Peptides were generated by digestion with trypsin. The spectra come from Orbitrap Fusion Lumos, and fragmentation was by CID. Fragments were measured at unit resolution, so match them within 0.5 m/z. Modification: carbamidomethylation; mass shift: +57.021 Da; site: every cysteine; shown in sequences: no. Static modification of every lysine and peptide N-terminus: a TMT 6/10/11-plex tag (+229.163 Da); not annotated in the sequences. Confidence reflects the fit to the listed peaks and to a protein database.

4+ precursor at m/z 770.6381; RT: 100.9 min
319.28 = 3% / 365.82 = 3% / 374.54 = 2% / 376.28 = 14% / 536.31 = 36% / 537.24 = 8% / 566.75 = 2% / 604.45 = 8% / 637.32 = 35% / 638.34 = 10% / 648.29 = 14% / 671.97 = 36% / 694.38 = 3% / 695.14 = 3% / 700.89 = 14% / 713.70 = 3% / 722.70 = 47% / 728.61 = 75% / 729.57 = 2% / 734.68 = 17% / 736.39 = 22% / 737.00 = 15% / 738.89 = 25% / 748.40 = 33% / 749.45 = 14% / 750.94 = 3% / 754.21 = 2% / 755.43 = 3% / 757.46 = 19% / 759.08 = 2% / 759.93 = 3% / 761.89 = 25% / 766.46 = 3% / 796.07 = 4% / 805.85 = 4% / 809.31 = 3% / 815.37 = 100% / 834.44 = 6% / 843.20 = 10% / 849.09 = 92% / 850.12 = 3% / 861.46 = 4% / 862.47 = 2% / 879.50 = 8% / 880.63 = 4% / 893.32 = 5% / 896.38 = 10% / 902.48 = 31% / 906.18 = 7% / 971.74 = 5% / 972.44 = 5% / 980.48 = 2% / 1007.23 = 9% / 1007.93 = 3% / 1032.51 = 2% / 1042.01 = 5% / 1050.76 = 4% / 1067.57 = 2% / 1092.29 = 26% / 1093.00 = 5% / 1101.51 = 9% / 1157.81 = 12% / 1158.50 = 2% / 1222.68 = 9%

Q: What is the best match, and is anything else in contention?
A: RRPGEAEEMADPELMASTLETCK 99%

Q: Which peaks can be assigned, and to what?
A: 376.28 is y1, 536.31 is y2, 637.32 is y3, 319.28 is y3^2, 879.50 is y5, 980.48 is y6, 1067.57 is y7, 896.38 is b6, 736.39 is b11^2, 906.18 is b14^2, 971.74 is b15^2, 648.29 is b15^3, 1007.23 is b16^2, 671.97 is b16^3, 700.89 is b17^3, 1101.51 is b18^2, 734.68 is b18^3, 1157.81 is b19^2, 815.37 is b20^3, 902.48 is b22^3, 861.46 is y5-H2O, 849.09 is b21^3 or b13^2, 1092.29 is b18-H2O^2 or y17^2, 537.24 is y2 M+1, 638.34 is y3 M+1, 880.63 is y5 M+1

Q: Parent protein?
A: Nucleolar pre-ribosomal-associated protein 1 (URB1, O60287), residues 2034 to 2056.